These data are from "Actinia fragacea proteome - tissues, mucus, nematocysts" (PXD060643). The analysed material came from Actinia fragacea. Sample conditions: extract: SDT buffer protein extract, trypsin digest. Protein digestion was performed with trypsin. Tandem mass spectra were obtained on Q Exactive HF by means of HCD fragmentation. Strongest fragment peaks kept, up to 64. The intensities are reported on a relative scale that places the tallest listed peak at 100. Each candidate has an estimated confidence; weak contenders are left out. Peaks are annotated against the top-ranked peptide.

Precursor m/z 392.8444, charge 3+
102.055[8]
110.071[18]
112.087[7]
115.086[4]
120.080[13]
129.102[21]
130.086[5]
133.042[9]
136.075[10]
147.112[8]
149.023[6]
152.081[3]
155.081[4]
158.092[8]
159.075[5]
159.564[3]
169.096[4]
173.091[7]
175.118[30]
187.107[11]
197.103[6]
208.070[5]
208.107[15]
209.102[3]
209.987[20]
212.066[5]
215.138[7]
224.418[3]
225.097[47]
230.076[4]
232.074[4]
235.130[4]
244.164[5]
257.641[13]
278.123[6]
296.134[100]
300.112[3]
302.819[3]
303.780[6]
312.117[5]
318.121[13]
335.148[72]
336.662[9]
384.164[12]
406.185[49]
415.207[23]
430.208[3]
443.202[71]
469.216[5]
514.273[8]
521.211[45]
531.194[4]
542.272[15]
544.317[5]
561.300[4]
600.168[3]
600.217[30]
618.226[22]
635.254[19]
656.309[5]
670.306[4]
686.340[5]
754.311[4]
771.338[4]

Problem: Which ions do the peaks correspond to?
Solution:
| m/z | ion |
|---|---|
| 175.12 | y1 +R |
| 335.15 | y2 +C(+57.02) |
| 406.19 | y3 +A |
| 521.21 | y4 +D |
| 635.25 | y5 +N |
| 225.10 | b2 +SH |
| 296.13 | b3 +A |
| 443.20 | b4 +F |
| 542.27 | b5 +V |
| 656.31 | b6 +N |
| 771.34 | b7 +D |
| 158.09 | y1-NH3 |
| 318.12 | y2-NH3 |
| 159.56 | y2-NH3++ |
| 618.23 | y5-NH3 |
| 278.12 | b3-H2O |
| 754.31 | b7-NH3 |
| 197.10 | a2 |
| 415.21 | a4 |
| 514.27 | a5 |
| 209.10 | HA internal |
| 230.08 | ND internal |
| 232.07 | AC(+57.02) internal |
| 110.07 | immonium H |
| 112.09 | immonium R-NH3 |
| 120.08 | immonium F |
| 133.04 | immonium C(cam) |

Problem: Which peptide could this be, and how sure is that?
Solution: SHAFVNDAC(+57.02)R
Chance of being right: 99%

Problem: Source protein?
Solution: Uncharacterized protein LOC116297682 (LOC116297682, A0A6P8HZL6, Actinia tenebrosa), residues 92 to 101.

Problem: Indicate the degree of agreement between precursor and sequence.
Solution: Taking 392.8453 as the calculated m/z, the error equals -2.4 ppm.